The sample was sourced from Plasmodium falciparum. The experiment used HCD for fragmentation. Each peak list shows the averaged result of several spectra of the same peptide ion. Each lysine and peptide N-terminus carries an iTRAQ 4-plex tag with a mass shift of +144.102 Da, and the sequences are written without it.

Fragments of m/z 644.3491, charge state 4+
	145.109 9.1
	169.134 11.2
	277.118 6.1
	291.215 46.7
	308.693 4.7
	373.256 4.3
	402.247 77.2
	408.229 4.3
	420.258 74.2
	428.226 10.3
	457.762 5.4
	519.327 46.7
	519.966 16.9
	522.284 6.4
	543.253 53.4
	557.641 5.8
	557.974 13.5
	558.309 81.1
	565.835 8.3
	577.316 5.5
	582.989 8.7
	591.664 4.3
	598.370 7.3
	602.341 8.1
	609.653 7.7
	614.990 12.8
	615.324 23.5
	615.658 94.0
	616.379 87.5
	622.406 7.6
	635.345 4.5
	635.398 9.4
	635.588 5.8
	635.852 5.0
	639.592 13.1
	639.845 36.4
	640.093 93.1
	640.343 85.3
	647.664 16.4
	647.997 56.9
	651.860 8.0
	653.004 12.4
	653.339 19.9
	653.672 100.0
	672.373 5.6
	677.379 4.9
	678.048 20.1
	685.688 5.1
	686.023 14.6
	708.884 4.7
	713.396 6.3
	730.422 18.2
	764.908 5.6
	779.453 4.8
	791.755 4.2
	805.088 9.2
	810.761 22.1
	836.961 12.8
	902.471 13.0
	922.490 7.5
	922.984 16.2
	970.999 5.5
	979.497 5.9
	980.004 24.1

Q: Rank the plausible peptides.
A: GPEDKVEKLEDGDNPVEK [almost certain, 99%]

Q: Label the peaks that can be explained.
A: [(145.109, "whole tag"), (291.215, "y1"), (308.693, "y4²⁺"), (402.247, "y2-H2O"), (408.229, "b5²⁺"), (420.258, "y2"), (428.226, "b3"), (457.762, "b6²⁺"), (519.327, "y3"), (519.966, "b10³⁺"), (522.284, "b7²⁺"), (543.253, "b4"), (558.309, "b11³⁺"), (577.316, "b12³⁺"), (598.370, "y4-H2O"), (615.658, "b13³⁺"), (616.379, "y4"), (639.845, "prec-H2O⁴⁺"), (640.093, "prec-NH3⁴⁺"), (640.343, "prec-NH3⁴⁺ isotope"), (653.672, "b14³⁺"), (678.048, "y14³⁺"), (686.023, "b15³⁺"), (713.396, "y5-NH3"), (730.422, "y5"), (779.453, "b10²⁺"), (791.755, "y17³⁺"), (836.961, "b11²⁺"), (902.471, "y7"), (922.984, "b13²⁺"), (970.999, "b14-H2O²⁺"), (980.004, "b14²⁺")]